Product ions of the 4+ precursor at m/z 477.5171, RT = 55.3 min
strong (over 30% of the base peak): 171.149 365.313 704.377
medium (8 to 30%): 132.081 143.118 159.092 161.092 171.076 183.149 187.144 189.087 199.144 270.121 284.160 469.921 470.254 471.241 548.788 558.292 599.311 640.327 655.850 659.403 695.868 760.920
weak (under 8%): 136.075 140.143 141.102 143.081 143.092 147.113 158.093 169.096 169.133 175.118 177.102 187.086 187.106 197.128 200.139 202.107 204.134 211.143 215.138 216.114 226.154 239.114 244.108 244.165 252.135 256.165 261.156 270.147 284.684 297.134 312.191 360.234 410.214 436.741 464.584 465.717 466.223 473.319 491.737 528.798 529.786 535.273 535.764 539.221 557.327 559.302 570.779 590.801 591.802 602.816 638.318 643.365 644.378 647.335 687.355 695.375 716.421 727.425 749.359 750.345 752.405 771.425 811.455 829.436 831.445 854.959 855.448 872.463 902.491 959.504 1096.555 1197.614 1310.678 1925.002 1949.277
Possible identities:
1. VVSTLPITHQD[Carbamidomethyl]WLRGK | 70%
2. other | 30%
Precursor neutral mass: 1906.039 Da
Matched peaks: y(11)++ 704.377, a(2) 171.149, y(9)++ 599.311, y(10)++ 655.850, b(2) 199.144, y(11)+++ M+1 470.254, y(11)-NH3++ 695.868, y(12)++ 760.920, internal-LP-CO 183.149, y(11)+++ 469.921, internal-TL-CO 187.144, internal-ST-CO 161.092, internal-ST-H2O 171.076, y(5) 659.403, internal-ST 189.087, immonium W 159.092, y(8)++ 548.788, internal-PITHQD[Carbamidomethyl] 749.359, y(9) 1197.614, y(11)-H2O++ 695.375, y(7) 959.504, b(15)-NH3++ 872.463, y(8) 1096.555, internal-LP 211.143, y(9)-NH3++ 590.801, y(14)++ 854.959, y(1) 147.113, internal-TLP 312.191, y(6) 831.445, internal-TH 239.114, y(4) 473.319, y(2)-NH3 187.106, y(2) 204.134, y(12)-NH3++ 752.405, internal-TL 215.138, y(3) 360.234, y(10)-NH3++ 647.335, internal-THQD[Carbamidomethyl] 539.221, internal-TL-H2O 197.128

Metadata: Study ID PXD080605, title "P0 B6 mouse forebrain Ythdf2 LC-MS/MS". Origin (species): Mus musculus. Sample details: strain: C57BL/6; material: forebrain; time: postnatal day 0; genotype: Mettl14 conditional knockout (Nestin-Cre); treatment: Ythdf2 antibody pull-down; extract: co-immunoprecipitation, in-gel digest. Cleaved with trypsin. The spectra come from Q Exactive Plus, and fragmentation was by HCD.